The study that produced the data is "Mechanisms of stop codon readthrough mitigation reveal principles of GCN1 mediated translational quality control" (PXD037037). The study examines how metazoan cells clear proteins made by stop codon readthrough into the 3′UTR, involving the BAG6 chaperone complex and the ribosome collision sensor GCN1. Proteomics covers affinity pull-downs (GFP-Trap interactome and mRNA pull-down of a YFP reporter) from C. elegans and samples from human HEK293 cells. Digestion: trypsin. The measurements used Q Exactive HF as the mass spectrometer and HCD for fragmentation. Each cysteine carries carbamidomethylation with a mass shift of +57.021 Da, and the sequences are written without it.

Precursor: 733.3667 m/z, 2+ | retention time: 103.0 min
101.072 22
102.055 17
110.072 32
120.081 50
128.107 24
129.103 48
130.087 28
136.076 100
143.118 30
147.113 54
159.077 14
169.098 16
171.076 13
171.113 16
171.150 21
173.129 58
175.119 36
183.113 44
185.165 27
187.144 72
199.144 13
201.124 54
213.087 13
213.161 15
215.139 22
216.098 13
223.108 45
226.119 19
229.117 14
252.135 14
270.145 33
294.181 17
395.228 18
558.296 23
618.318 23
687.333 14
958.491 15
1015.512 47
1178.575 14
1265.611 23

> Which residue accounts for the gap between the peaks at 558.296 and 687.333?
A residue mass of 129.043, that of glutamate (E), matches the observed gap of 129.037.

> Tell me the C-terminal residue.
K, lysine.

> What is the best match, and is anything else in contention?
VTSYGGTLEYTFK
Match confidence: high, 99%

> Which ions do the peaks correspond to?
102.055 (imm(E)); 120.081 (imm(F)); 129.103 (y1-H2O); 130.087 (y1-NH3); 136.076 (imm(Y)); 147.113 (y1); 159.077 (int GT); 173.129 (a2); 183.113 (b2-H2O); 187.144 (int TL-CO); 201.124 (b2); 215.139 (int TL); 216.098 (int GGT); 270.145 (b3-H2O); 294.181 (y2); 395.228 (y3); 558.296 (y4); 687.333 (y5); 958.491 (y8); 1015.512 (y9); 1178.575 (y10); 1265.611 (y11)

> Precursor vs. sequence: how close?
Compared with the calculated m/z (733.3641), the error amounts to +3.5 ppm.